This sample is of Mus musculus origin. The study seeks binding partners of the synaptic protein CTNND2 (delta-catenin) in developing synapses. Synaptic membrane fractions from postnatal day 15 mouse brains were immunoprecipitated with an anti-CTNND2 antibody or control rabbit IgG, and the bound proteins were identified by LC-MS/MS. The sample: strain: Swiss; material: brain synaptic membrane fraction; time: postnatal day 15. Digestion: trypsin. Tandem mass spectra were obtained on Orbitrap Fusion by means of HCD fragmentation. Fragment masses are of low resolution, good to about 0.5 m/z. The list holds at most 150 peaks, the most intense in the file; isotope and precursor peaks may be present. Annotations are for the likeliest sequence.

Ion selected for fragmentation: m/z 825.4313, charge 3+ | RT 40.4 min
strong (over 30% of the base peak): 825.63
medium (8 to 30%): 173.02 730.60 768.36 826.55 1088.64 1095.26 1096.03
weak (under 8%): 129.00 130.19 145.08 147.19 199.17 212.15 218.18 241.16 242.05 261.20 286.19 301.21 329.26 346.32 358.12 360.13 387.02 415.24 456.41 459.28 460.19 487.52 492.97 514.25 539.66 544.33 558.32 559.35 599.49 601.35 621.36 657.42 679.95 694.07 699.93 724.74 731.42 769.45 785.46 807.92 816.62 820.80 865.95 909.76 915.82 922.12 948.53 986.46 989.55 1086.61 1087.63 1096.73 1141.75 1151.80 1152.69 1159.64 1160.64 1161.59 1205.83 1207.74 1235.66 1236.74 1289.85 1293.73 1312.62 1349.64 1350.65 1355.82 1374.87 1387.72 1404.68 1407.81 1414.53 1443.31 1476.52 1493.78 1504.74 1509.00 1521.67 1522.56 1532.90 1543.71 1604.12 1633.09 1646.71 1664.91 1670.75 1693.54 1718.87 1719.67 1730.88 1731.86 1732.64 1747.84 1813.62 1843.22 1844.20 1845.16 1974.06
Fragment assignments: 129.00 -> y1-H2O+ | 145.08 -> a2+ | 147.19 -> y1+ | 173.02 -> b2+ | 218.18 -> y2+ | 286.19 -> b3+ | 346.32 -> y3+ | 459.28 -> y4+ | 460.19 -> y4+ isotope | 514.25 -> b9++ | 558.32 -> y5+ | 657.42 -> y6+ | 699.93 -> b12++ | 730.60 -> y18+++ | 768.36 -> y19+++ | 785.46 -> y7+ | 909.76 -> b15++ | 948.53 -> y8+ | 989.55 -> y16++ | 1095.26 -> y18++ | 1141.75 -> b10+ | 1151.80 -> y19++
Rank 1: TALPNMNRENKEQYQVVIQAK
Estimated confidence: 0.99
Modifications: none
Intensity explained: 31%
Protein: Cadherin-10 (Cdh10, P70408)
Measured neutral mass: 2473.272 Da
Order taken from the database: T1-A2, P4-N5, M6-E9, K11-E12